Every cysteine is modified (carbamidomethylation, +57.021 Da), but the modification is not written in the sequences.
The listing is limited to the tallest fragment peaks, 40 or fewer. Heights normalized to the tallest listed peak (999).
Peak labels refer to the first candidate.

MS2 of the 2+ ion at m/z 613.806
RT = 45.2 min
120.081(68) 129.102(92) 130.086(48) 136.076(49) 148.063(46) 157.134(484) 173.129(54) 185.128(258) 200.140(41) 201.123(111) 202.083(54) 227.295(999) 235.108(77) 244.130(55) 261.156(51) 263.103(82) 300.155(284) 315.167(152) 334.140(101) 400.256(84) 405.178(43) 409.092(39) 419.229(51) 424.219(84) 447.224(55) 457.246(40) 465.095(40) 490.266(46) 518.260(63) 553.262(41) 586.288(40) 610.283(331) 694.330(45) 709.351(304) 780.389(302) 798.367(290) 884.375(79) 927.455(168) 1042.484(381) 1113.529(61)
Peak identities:
- 261.156: y2+ +NK
- 424.219: y3+ +Y
- 553.262: y4+ +E
- 610.283: y5+ +G
- 709.351: y6+ +V
- 780.389: y7+ +A
- 927.455: y8+ +F
- 1042.484: y9+ +D
- 185.128: b2+ +AL
- 300.155: b3+ +D
- 447.224: b4+ +F
- 518.260: b5+ +A
- 129.102: y1-H2O+
- 130.086: y1-NH3+
- 244.130: y2-NH3+
- 157.134: a2+
- 419.229: a4+
- 490.266: a5+
- 235.108: internal DF-CO
- 263.103: internal DF
- 334.140: internal DFA
- 120.081: Imm-F
- 136.076: Imm-Y
Possible peptides: {"ALDFAVGEYNK": "99%"}
Formula: C56H83N13O18
Matched intensity: 61%
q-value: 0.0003
Protein: Cystatin-C (CST3, P01034)
Measured neutral mass: 1225.597 Da
Order taken from the database: A1-L2, N10-K11

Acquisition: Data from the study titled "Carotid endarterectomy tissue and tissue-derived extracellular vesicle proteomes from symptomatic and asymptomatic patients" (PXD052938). The sample is from Homo sapiens. Carotid endarterectomy specimens from symptomatic and asymptomatic patients were dissected into the maximally diseased plaque zone and adjacent marginal zones. Extracellular vesicles were isolated from each region and profiled by label-free proteomics alongside a subset of intact tissues. The aim is to see how the plaque vesicle proteome differs by symptom status and tissue region. Peptides were generated by digestion with trypsin. Acquired on Orbitrap Exploris 480 with HCD.